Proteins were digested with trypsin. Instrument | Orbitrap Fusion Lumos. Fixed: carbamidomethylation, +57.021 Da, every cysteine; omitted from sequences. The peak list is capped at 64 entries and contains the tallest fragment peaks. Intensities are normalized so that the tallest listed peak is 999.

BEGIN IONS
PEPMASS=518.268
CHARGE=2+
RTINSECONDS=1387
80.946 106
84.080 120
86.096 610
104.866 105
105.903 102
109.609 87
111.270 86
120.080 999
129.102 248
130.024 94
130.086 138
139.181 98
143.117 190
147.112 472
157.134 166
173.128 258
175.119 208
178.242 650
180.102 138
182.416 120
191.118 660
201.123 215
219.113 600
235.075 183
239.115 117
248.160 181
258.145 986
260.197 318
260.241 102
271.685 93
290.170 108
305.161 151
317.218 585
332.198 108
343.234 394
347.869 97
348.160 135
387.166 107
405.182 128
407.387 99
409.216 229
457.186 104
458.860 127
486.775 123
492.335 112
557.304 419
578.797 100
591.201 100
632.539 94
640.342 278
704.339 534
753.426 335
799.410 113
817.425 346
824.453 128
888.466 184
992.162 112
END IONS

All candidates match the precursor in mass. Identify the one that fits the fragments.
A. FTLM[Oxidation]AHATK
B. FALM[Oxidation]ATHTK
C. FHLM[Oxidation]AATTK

B = FALM[Oxidation]ATHTK. Tally of matched b and y ions: 3 for A, 9 for B and 3 for C.

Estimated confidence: 99%
Peak annotations:
120.080,imm. F
191.118,a2
86.096,imm. L/I
219.113,b2
704.339,y6
147.112,y1
557.304,y5
817.425,y7
753.426,y7-64
640.342,y6-64
129.102,y1-18
409.216,y7^2
888.466,y8
248.160,y2
130.086,y1-17
84.080,imm. K-17
239.115,internal TH
799.410,y7-18
332.198,b3
457.186,internal M[Oxidation]ATH